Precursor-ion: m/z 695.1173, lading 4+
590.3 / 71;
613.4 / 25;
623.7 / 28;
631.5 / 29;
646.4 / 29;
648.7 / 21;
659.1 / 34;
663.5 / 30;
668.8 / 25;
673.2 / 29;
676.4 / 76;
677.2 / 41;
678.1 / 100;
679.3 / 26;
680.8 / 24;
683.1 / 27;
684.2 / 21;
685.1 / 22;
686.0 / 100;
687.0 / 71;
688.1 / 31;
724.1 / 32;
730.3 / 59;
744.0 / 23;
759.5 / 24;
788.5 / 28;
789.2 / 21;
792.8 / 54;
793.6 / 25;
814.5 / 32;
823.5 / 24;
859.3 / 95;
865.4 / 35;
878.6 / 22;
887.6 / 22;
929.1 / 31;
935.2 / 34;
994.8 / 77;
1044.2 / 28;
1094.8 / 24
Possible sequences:
1. ALNDQHVLLEGTLLKPNMVTPGSDSK - probable, 90%
Mods: none | Theoretical neutral mass: 2776.4429 Da | Error: -1.0 ppm | Bonds covered: 9 of 25 | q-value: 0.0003 | Neutral mass: 2776.440 Da | Order taken from the database: A1-L2, N3-H6, V7-L9, E10-T12, K15-N17, P21-K26
Explained peaks: 590.3 -> y6; 646.4 -> b12²⁺; 663.5 -> b18³⁺; 673.2 -> y7-H2O; 679.3 -> b6; 730.3 -> b20³⁺; 744.0 -> y14²⁺; 759.5 -> b14²⁺; 865.4 -> y24³⁺; 878.6 -> y17-H2O²⁺; 887.6 -> y17²⁺; 929.1 -> b17²⁺; 994.8 -> b18²⁺; 1044.2 -> b19²⁺; 1094.8 -> b20²⁺

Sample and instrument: Proteins were subjected to digestion with trypsin. The fragments were produced by CID. Fragments were measured at unit resolution, so match them within 0.5 m/z.